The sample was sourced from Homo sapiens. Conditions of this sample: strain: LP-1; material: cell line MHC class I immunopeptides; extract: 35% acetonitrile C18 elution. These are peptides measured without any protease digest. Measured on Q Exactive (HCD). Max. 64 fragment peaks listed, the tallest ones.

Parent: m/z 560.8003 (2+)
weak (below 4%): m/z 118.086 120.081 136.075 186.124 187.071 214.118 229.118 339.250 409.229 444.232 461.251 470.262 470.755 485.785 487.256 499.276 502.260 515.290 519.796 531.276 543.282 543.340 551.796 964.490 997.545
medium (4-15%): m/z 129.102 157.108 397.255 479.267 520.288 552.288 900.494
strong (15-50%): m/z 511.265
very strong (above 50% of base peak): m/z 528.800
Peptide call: RPIM(ox)FRGEV 0.90
Molecular formula: C49H81N15O13S | Calculated monoisotopic mass: 1119.5859 Da | Precursor error: +0.1 ppm | Explained intensity: 60% | Cleavages seen: 3 of 8 | Order not fixed by the main ion series: P2-R6, G7-E8
Fragment matches: 118.086 y(1); 964.490 y(8); 409.229 b(6)(2+); 502.260 b(8)(2+); 229.118 y(2)-18; 900.494 y(8)-64; 339.250 a(3); 528.800 p-64(2+); 551.796 p-18(2+); 552.288 p-17(2+); 120.081 imm F